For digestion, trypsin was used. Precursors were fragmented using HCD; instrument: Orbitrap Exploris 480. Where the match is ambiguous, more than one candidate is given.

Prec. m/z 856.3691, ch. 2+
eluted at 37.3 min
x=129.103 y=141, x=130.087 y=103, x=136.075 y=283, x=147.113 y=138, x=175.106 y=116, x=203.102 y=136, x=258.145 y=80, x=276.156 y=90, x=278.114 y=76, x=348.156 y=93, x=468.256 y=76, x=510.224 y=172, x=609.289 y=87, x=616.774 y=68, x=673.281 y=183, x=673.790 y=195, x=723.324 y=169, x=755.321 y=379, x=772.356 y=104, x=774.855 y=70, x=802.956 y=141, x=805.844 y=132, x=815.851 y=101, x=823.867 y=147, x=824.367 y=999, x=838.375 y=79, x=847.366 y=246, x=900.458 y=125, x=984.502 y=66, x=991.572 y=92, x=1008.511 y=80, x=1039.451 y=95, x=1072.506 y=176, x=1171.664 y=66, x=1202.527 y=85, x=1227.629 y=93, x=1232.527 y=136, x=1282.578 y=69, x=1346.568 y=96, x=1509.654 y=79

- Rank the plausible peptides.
  TTYNC[Carbamidomethyl]GDKVYSM[Oxidation]EK (0.99)

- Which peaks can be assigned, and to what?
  {"147.11": "y1", "276.16": "y2", "510.22": "y4", "673.28": "y5", "772.36": "y6", "900.46": "y7", "1072.51": "y9", "1232.53": "y10", "616.77": "y10++", "1346.57": "y11", "673.79": "y11++", "1509.65": "y12", "755.32": "y12++", "805.84": "y13++", "203.10": "b2", "1039.45": "b9", "1202.53": "b10", "129.10": "y1-H2O", "130.09": "y1-NH3", "258.15": "y2-H2O", "609.29": "y5-CH4SO", "1282.58": "y11-CH4SO", "723.32": "y12-CH4SO++", "348.16": "b3-H2O", "175.11": "a2", "824.37": "precursor-CH4SO++", "847.37": "precursor-H2O++", "278.11": "int(YN)", "136.08": "immonium Y"}

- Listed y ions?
  y1, y2, y4, y5, y6, y7, y9, y10, y11, y12 and y13.

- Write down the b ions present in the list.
  b2, b9 and b10.